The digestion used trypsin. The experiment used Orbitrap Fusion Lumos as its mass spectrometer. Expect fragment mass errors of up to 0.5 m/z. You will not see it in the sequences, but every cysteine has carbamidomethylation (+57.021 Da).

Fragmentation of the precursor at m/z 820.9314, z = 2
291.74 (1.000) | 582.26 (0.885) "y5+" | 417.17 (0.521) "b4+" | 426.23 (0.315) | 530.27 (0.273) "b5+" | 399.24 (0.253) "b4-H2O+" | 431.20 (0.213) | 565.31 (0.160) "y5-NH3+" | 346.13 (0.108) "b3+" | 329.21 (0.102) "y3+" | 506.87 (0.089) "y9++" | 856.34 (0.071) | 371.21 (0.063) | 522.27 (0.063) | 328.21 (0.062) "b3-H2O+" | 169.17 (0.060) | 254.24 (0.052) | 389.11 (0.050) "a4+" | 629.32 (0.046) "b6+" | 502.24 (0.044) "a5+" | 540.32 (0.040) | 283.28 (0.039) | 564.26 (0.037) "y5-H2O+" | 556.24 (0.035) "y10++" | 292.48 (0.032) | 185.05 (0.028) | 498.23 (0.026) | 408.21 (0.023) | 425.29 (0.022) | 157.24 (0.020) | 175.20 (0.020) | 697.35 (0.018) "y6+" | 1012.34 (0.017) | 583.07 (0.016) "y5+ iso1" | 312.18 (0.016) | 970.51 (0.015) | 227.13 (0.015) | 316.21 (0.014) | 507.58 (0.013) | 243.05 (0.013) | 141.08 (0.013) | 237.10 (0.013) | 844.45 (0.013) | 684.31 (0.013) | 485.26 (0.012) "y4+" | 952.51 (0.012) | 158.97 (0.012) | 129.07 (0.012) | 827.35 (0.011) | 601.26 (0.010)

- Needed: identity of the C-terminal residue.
  Residue: arginine (R).

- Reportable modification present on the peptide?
  Yes: cyclisation to pyroglutamate on the N-terminus.

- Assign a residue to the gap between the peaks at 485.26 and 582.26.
  Gap 97.00: proline (P), residue mass 97.05.

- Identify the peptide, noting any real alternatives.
  (pyro)-QFSALVPAFDPRPGR 99%

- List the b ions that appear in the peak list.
  b3, b4, b5 and b6.